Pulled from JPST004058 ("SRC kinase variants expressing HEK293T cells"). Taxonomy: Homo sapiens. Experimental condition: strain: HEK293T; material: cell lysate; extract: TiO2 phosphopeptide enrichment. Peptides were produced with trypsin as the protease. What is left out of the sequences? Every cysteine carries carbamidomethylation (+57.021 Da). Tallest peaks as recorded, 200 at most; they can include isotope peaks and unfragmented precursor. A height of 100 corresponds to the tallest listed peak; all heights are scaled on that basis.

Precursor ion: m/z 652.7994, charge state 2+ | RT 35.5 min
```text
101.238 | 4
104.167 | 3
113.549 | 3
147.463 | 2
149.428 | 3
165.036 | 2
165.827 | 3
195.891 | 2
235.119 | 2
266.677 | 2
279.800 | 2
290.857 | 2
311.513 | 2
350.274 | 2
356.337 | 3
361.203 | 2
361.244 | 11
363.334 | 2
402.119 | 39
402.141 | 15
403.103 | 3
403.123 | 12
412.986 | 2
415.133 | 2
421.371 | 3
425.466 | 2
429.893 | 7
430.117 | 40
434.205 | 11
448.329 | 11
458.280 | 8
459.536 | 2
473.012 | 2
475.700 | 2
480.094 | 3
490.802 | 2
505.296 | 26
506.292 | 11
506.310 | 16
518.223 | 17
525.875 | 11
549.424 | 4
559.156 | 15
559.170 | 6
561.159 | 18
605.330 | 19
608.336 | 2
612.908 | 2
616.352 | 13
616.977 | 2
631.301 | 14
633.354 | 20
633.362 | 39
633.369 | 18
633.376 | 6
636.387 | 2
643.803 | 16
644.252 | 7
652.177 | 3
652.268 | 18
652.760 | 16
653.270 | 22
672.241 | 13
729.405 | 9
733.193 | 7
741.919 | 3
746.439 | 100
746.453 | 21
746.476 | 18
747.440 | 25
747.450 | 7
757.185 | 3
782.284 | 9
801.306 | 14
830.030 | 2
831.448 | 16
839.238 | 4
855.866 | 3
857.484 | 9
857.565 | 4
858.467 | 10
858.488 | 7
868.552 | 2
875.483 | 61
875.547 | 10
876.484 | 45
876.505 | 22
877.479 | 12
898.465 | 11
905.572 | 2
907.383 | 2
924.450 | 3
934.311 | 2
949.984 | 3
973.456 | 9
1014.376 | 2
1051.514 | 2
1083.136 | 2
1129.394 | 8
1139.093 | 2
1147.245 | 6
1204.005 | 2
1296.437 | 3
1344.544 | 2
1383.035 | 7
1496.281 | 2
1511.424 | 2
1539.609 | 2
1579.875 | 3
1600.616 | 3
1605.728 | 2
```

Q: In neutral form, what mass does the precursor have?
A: 1303.584 Da, obtained as 2 × (m/z − 1.00728).

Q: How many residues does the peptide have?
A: Residues: 10.

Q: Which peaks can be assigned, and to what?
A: y3 +TLK = 361.24 | y5 +GS = 505.30 | y6 +Q = 633.35 | y7 +L = 746.44 | y8 +E = 875.48 | b2 +Y[Phospho]W = 430.12 | b3 +E = 559.16 | b4 +L = 672.24 | y7-NH3 = 729.41 | b5-H2O = 782.28 | a2 = 402.12 | a2 isotope = 403.12 | y7 isotope = 747.44 | y8 isotope = 876.48

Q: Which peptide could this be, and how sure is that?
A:
1. Y[Phospho]WELQGSTLK, probability 99%

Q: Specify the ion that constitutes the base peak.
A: Ion: y7. m/z: 746.439. Corresponds to the last 7 residues (LQGSTLK), charge 1+.